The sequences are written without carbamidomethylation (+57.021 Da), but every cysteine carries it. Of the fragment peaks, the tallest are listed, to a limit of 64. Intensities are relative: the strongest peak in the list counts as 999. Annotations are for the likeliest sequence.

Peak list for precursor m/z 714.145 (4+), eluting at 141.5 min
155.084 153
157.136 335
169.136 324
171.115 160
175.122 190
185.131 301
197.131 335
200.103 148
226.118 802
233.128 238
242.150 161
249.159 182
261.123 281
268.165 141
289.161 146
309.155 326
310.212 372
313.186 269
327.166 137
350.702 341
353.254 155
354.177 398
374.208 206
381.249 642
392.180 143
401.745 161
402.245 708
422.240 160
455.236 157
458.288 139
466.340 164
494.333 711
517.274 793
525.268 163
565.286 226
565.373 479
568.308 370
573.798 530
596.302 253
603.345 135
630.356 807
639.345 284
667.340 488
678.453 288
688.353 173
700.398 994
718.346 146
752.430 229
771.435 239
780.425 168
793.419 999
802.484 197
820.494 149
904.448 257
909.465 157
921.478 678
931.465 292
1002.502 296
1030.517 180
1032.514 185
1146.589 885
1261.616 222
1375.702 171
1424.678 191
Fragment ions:
175.122 y1
289.161 y2
402.245 y3
517.274 y4
630.356 y5
793.419 y6
921.478 y7
525.268 y8++
1146.589 y9
573.798 y9++
1261.616 y10
1424.678 y11
381.249 b4
494.333 b5
565.373 b6
678.453 b7
904.448 y7-NH3
1032.514 y8-NH3
565.286 y9-NH3++
157.136 a2
353.254 a4
466.340 a5
200.103 internal QA
226.118 internal PQ
242.150 internal LQ
310.212 internal PVL
313.186 internal LQA
327.166 internal PGAT
354.177 internal PQQ
392.180 internal IYD
568.308 internal PGATLQ
Assignment: LAPVLALPGATLQAIYDPQQYIDLNR
Probability: 0.50
Other possibilities: LAPVLALPGATLQALYDPQQYIDLNR - 0.50
Leucine and isoleucine cannot be told apart here.
Looks chimeric with: AVPADGLAAAIEAEVTPYLACAPGAVASAK, charge 4, m/z 714.37; its peaks: b3 268.165, y7 603.345, y8 700.398, y9 771.435, y10 931.465, y11 1002.502, y14 1375.702

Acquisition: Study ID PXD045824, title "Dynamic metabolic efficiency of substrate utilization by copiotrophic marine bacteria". Species listed for the study: Alteromonas macleodii and Ruegeria pomeroyi DSS-3. Sample details: strain: DSS-3; material: cells; medium: acetate. Digest: trypsin. Acquisition was done on Orbitrap Fusion.